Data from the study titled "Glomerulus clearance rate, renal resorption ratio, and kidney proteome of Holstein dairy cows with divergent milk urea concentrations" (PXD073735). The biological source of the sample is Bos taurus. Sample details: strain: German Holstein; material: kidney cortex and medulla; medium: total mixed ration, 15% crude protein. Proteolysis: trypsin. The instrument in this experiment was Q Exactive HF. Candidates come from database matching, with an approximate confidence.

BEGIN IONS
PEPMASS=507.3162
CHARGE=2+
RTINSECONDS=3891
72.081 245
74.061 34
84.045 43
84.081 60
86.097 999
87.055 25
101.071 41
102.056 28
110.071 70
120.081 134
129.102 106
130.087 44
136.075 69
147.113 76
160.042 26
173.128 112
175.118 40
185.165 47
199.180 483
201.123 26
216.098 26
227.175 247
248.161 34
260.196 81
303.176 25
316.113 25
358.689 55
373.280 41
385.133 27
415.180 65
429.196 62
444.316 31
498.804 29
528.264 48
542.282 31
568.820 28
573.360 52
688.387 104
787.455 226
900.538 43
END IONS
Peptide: LLVDEAILK
Reliability: high, 99%
Formula: C47H84N10O14 | Precursor mass error: +1.0 ppm | Explained intensity: 77% | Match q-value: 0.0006 | Source protein: Serine--tRNA ligase, cytoplasmic (SARS1, Q9GMB8) | Species: Bos taurus | Measured neutral mass: 1012.618 Da | Residues whose order the peaks leave open: none
Annotated peaks:
- 86.097: imm L/I
- 199.180: a2
- 227.175: b2
- 72.081: imm V
- 787.455: y7
- 129.102: y1-H2O
- 688.387: y6
- 260.196: y2
- 147.113: y1
- 415.180: VDEA internal
- 429.196: DEAI internal
- 84.081: imm K-NH3
- 573.360: y5
- 130.087: y1-NH3
- 84.045: imm E-H2O
- 900.538: y8
- 373.280: y3
- 444.316: y4
- 498.804: prec-NH3^2
- 102.056: imm E
- 316.113: DEA internal